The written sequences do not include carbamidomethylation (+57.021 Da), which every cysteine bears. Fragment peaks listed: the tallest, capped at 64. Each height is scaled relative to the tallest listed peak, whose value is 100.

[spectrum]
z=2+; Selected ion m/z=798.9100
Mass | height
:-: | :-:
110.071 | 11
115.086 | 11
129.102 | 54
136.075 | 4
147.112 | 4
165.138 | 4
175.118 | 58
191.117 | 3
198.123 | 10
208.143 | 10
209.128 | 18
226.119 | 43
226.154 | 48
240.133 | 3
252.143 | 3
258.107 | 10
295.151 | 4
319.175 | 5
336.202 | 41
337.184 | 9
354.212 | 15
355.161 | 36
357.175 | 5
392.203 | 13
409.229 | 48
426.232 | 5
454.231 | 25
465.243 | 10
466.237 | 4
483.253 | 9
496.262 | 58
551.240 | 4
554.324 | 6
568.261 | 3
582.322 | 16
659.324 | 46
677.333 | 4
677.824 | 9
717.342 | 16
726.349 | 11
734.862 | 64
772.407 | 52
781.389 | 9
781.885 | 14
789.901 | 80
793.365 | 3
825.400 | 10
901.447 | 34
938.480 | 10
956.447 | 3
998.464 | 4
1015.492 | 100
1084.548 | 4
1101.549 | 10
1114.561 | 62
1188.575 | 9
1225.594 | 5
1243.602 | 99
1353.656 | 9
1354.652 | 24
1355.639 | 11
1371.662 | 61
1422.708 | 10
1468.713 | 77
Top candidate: KPQEVNELYSPHR - 0.99
Calculated mass: 1595.8056 Da; Explained intensity: 86%; Cleavages seen: 11 of 12; Order taken from the database: P11-H12
Assignments: immonium H (110.07), immonium Y (136.08), y1 (175.12), internal PQ-CO (198.12), b2-H2O (208.14), b2-NH3 (209.13), internal PQ (226.12), b2 (226.15), internal QE (258.11), y2-NH3 (295.15), b3-H2O (336.20), b3-NH3 (337.18), b3 (354.21), internal PQE (355.16), internal QEV (357.18), y3-NH3 (392.20), y3 (409.23), internal PQEV (454.23), b4-H2O (465.24), b4 (483.25), y4 (496.26), a5 (554.32), b5 (582.32), y5 (659.32), y11-H2O++ (677.33), y11-NH3++ (677.82), y12-NH3++ (726.35), y12++ (734.86), y6 (772.41), p-H2O++ (789.90), b7 (825.40), y7 (901.45), y8-NH3 (998.46), y8 (1015.49), b9 (1101.55), y9 (1114.56), b10 (1188.58), y10-H2O (1225.59), y10 (1243.60), y11-H2O (1353.66), y11 (1371.66), b12 (1422.71), y12 (1468.71)

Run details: The enzyme used for digestion was trypsin.